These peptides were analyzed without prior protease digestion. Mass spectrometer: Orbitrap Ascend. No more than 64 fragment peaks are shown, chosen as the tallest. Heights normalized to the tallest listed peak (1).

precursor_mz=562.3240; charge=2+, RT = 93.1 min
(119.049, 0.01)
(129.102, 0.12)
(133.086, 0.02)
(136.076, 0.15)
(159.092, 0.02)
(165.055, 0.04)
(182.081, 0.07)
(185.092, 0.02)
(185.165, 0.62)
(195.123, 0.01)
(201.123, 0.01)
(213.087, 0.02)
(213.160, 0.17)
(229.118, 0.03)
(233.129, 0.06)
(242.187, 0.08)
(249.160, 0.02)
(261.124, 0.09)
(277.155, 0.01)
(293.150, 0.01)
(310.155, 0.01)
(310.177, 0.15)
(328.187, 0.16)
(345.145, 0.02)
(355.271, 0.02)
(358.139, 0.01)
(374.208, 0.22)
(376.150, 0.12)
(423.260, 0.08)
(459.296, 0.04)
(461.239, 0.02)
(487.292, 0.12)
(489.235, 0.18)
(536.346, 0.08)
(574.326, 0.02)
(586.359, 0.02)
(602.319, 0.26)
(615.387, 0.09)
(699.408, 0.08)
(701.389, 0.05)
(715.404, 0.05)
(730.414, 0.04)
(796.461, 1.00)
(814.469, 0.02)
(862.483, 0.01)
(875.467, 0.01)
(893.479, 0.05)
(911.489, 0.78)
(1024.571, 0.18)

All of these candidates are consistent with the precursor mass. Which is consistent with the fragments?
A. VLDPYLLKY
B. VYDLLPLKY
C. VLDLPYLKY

A, i.e. VLDPYLLKY.

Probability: 99%
Peak annotations: 136.076 (immonium Y) | 182.081 (y1) | 185.092 (internal DP-CO) | 185.165 (a2) | 201.123 (internal LD-CO) | 213.087 (internal DP) | 213.160 (b2) | 229.118 (internal LD) | 233.129 (internal PY-CO) | 242.187 (internal LK) | 249.160 (internal YL-CO) | 261.124 (internal PY) | 277.155 (internal YL) | 293.150 (y2-NH3) | 310.177 (y2) | 328.187 (b3) | 355.271 (internal LLK) | 374.208 (internal PYL) | 376.150 (internal DPY) | 423.260 (y3) | 487.292 (internal PYLL) | 489.235 (internal LDPY) | 536.346 (y4) | 615.387 (internal PYLLK) | 699.408 (y5) | 701.389 (b6) | 796.461 (y6) | 814.469 (b7) | 893.479 (y7-H2O) | 911.489 (y7) | 1024.571 (y8)